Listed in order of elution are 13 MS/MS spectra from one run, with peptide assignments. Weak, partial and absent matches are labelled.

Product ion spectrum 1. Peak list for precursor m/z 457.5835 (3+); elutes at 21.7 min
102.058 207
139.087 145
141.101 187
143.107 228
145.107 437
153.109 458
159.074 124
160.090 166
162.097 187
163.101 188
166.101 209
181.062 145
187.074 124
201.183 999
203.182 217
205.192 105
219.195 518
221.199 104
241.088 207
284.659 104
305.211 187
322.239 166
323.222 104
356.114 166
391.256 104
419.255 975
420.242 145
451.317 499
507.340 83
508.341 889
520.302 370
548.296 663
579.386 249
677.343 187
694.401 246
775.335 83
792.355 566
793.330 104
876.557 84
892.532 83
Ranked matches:
  [iTRAQ8plex]-NEEDAGK[iTRAQ8plex] | 99%
Ions assigned: 305.211: tag ion, 391.256: a1, 419.255: b1, 451.317: y1, 508.341: y2, 520.302: a2, 548.296: b2, 579.386: y3, 677.343: b3, 694.401: y4, 775.335: b4-17, 792.355: b4

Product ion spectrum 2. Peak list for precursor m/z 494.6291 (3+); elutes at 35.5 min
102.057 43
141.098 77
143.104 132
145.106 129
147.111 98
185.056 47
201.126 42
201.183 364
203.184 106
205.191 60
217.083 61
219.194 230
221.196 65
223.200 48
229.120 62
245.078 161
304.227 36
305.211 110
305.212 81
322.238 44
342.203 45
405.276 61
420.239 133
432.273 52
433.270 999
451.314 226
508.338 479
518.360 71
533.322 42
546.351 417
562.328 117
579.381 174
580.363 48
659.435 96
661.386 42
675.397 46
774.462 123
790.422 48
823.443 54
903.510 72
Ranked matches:
  [iTRAQ8plex]-QILDEAGK[iTRAQ8plex] | 99%
Ions assigned: 217.083: DE-28 internal, 245.078: DE internal, 305.211: tag ion, 342.203: ILD internal, 405.276: a1, 433.270: b1, 451.314: y1, 508.338: y2, 518.360: a2, 546.351: b2, 579.381: y3, 659.435: b3, 774.462: b4, 823.443: y5, 903.510: b5

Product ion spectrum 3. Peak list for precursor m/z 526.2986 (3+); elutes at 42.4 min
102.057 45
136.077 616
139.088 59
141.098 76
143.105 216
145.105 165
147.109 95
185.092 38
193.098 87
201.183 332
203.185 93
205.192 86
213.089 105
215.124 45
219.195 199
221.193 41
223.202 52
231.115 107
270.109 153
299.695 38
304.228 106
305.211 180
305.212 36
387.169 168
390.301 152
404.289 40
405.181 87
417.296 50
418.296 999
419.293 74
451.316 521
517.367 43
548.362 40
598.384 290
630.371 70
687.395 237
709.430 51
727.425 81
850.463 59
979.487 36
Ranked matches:
  [iTRAQ8plex]-LPDGYEFK[iTRAQ8plex] | 99%
Ions assigned: 136.077: imm Y, 270.109: PDG internal, 299.695: y2(2+), 305.211: tag ion, 390.301: a1, 418.296: b1, 451.316: y1, 598.384: y2, 630.371: b3, 687.395: b4, 727.425: y3, 850.463: b5, 979.487: b6

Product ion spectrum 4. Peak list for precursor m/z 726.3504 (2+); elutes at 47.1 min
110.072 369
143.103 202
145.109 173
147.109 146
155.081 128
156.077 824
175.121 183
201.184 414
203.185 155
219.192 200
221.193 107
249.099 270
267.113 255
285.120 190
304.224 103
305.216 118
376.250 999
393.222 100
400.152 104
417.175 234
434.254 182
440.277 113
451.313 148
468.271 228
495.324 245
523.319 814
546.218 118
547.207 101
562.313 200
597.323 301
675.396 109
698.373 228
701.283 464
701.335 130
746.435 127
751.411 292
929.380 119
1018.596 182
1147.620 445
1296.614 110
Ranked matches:
  [iTRAQ8plex]-AFPMPGFDEH | 99%
Ions assigned: 110.072: imm H, 155.081: PG internal, 156.077: y1, 267.113: y2-18, 285.120: y2, 376.250: b1, 400.152: y3, 417.175: PGFD internal, 495.324: a2, 523.319: b2, 546.218: PGFDE internal, 547.207: y4, 701.283: y6, 751.411: b4, 929.380: y8, 1296.614: b9

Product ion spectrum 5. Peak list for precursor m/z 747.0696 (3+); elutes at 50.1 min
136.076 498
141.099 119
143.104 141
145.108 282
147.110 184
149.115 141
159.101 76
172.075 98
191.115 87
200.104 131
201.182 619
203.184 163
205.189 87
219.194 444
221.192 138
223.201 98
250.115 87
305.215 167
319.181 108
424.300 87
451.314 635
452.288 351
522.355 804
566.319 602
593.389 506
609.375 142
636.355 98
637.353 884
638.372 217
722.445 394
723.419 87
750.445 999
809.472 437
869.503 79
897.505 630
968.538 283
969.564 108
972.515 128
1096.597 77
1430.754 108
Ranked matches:
  [iTRAQ8plex]-FNALFAQGNYSEAAK[iTRAQ8plex] | 99%
Ions assigned: 136.076: imm Y, 200.104: AQ internal, 451.314: y1, 452.288: b1, 522.355: y2, 566.319: b2, 593.389: y3, 609.375: a3, 637.353: b3, 722.445: y4, 750.445: b4, 809.472: y5, 897.505: b5, 968.538: b6, 972.515: y6, 1096.597: b7, 1430.754: b10

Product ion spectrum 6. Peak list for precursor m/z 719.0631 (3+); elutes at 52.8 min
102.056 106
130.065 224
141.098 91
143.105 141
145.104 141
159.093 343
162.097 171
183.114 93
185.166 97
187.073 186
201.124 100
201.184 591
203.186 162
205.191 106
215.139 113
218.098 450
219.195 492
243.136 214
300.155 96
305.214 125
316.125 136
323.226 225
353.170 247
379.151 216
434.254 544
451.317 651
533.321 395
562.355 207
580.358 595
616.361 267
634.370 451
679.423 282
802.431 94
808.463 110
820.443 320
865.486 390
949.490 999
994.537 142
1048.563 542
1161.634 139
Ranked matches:
  [iTRAQ8plex]-EVTWEVLEGEVEK[iTRAQ8plex] | 99%
Ions assigned: 102.056: imm E, 159.093: imm W, 201.124: VT internal, 300.155: LEG internal, 305.214: tag ion, 434.254: b1, 451.317: y1, 533.321: b2, 562.355: y2-18, 580.358: y2, 616.361: b3-18, 634.370: b3, 679.423: y3, 802.431: b4-18, 808.463: y4, 820.443: b4, 865.486: y5, 949.490: b5, 994.537: y6, 1048.563: b6, 1161.634: b7

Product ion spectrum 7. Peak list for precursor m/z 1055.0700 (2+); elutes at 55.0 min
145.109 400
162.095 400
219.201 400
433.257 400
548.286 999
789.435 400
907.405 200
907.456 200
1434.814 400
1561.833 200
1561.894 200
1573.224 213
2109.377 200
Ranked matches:
  [iTRAQ8plex]-QEIFQEQLAAVPEFR | 60%
Ions assigned: 548.286: y4, 789.435: y7, 1561.833: b11

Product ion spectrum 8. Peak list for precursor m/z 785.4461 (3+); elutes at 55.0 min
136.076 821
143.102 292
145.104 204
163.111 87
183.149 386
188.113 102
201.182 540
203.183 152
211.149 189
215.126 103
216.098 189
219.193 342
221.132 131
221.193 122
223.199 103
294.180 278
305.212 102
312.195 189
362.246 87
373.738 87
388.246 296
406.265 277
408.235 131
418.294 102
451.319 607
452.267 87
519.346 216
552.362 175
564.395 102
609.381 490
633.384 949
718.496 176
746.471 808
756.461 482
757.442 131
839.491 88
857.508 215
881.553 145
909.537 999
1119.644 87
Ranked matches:
  [iTRAQ8plex]-TINLYPLTNYTFGTK[iTRAQ8plex] | 99%
Ions assigned: 136.076: imm Y, 216.098: TN internal, 294.180: PLT-18 internal, 305.212: tag ion, 312.195: PLT internal, 406.265: b1, 451.319: y1, 519.346: b2, 552.362: y2, 609.381: y3, 633.384: b3, 746.471: b4, 756.461: y4, 839.491: y5-18, 857.508: y5, 909.537: b5

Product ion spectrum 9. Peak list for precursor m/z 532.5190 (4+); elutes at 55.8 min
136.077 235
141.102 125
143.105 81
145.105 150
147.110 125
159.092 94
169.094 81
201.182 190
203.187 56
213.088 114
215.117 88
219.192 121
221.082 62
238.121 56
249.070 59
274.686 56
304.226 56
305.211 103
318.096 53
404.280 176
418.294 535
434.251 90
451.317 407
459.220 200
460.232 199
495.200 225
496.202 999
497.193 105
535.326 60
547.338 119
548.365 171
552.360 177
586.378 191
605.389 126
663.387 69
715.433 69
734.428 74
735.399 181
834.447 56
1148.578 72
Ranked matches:
  [iTRAQ8plex]-LPAC[Methylthio]VVDC[Methylthio]GTGYTK[iTRAQ8plex] | 90%
Ions assigned: 136.077: imm Y, 305.211: tag ion, 418.294: b1, 451.317: y1, 535.326: y2-17, 552.360: y2, 586.378: b3, 715.433: y3, 834.447: b5

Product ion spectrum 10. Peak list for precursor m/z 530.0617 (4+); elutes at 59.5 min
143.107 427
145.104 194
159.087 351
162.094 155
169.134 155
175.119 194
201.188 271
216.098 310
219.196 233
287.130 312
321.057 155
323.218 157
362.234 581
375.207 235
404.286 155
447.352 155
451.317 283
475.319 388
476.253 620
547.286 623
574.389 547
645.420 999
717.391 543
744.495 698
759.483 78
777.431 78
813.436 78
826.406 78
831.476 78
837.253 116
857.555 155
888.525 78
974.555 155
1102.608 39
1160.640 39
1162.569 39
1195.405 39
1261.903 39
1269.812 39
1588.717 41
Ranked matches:
  [iTRAQ8plex]-GLVAVITGGASGLGLATAER | 90%
Ions assigned: 175.119: y1, 216.098: TGG internal, 362.234: b1, 475.319: b2, 476.253: y4, 547.286: y5, 574.389: b3, 645.420: b4, 717.391: y7, 744.495: b5

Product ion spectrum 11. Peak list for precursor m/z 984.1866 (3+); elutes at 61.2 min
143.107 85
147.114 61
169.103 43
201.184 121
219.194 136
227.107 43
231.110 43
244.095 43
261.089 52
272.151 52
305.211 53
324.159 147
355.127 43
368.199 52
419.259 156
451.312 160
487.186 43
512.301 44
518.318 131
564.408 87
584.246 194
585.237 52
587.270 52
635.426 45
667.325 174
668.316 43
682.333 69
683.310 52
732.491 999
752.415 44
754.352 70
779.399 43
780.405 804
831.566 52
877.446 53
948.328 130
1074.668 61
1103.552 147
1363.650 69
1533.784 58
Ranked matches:
  [iTRAQ8plex]-NVC[Methylthio]LPPEMEVALTEDQVPALK[iTRAQ8plex] | 99%
Ions assigned: 244.095: DQ internal, 261.089: EM internal, 305.211: tag ion, 419.259: b1, 451.312: y1, 487.186: PEME internal, 518.318: b2, 564.408: y2, 667.325: b3, 683.310: PPEMEV internal, 732.491: y4, 752.415: a4, 780.405: b4, 831.566: y5, 877.446: b5, 1103.552: b7, 1363.650: b9

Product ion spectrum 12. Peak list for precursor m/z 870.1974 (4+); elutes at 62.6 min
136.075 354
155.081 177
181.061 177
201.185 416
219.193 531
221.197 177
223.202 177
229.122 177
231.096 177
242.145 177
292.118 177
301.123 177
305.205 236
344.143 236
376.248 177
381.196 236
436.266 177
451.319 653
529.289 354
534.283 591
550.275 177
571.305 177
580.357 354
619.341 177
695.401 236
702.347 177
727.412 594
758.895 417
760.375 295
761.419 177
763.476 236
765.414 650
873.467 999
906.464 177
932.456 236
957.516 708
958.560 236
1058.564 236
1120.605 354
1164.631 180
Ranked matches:
  [iTRAQ8plex]-NDPEILAMTNLVSAYQNNDITEFEK[iTRAQ8plex] | 90%
Ions assigned: 136.075: imm Y, 451.319: y1, 534.283: b2, 580.357: y2, 760.375: b4, 873.467: b5, 957.516: y5

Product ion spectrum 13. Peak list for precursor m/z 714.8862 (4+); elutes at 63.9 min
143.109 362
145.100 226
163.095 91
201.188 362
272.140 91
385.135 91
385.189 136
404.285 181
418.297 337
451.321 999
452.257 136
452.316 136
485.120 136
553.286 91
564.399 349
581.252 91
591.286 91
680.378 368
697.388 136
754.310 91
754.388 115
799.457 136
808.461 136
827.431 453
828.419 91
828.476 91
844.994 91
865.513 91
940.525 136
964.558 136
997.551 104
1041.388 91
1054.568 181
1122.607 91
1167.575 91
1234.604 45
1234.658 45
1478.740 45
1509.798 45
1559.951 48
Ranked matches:
  [iTRAQ8plex]-IMMFIGGPATQGPGMVVGDELK[iTRAQ8plex] | 90%
Ions assigned: 385.189: PGMV internal, 418.297: b1, 451.321: y1, 564.399: y2, 680.378: b3, 808.461: y4, 827.431: b4, 940.525: b5, 964.558: y6, 997.551: b6, 1054.568: b7, 1234.658: y9-17

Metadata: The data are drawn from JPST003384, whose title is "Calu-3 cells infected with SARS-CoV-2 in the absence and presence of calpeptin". The sample under study is from Homo sapiens. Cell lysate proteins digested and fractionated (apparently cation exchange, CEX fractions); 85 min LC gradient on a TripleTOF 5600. Conditions of this sample: strain: Calu-3; material: cells. Digested with trypsin. These spectra were measured on TripleTOF 5600.